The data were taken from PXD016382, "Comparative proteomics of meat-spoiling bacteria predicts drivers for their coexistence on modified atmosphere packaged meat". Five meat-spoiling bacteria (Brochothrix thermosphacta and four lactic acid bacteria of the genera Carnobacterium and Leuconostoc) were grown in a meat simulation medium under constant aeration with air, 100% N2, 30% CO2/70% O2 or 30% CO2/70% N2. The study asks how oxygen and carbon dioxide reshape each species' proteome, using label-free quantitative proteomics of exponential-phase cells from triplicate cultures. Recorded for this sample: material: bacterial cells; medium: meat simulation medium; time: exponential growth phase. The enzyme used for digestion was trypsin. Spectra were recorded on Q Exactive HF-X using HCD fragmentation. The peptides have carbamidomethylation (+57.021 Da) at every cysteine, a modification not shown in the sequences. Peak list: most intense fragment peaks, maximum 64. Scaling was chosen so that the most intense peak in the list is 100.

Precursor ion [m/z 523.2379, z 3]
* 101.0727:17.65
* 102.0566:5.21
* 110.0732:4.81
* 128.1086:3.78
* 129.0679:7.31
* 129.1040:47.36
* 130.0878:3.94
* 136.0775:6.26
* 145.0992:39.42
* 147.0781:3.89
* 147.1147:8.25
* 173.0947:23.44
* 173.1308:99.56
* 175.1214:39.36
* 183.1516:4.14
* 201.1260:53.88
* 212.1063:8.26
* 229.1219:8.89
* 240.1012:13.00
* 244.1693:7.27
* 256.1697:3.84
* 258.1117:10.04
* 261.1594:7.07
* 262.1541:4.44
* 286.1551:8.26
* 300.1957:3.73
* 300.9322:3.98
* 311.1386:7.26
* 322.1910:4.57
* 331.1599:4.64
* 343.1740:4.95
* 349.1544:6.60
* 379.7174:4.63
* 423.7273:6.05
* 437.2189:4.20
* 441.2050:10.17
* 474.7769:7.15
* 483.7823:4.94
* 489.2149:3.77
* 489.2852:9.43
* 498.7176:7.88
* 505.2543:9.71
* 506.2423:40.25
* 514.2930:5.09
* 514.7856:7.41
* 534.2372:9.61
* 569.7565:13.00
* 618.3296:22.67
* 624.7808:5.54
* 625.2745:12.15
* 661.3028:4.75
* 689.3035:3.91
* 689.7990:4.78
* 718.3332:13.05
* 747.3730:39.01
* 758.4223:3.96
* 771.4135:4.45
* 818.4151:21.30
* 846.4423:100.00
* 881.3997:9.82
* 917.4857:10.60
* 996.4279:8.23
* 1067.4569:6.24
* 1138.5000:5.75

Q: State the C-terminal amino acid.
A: The residue is arginine (R).

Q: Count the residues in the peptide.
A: The peptide has 14 residues.

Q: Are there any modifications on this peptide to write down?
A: No modification to report.

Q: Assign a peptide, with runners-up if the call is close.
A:
* TAEQAADYGHSFDR [99%]

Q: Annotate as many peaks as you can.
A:
175.1214 → y1
437.2189 → y3
331.1599 → y5^2+
718.3332 → y6
881.3997 → y7
441.2050 → y7^2+
996.4279 → y8
498.7176 → y8^2+
1067.4569 → y9
534.2372 → y9^2+
1138.5000 → y10
569.7565 → y10^2+
173.0947 → b2
506.2423 → y4-18
624.7808 → y11-18^2+
625.2745 → y11-17^2+
689.3035 → y12-18^2+
689.7990 → y12-17^2+
145.0992 → a2
258.1117 → internal-AAD
101.0727 → imm. Q
102.0566 → imm. E
110.0732 → imm. H
136.0775 → imm. Y

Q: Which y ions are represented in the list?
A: y1, y3, y5, y6, y7, y8, y9 and y10.

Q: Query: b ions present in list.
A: b2.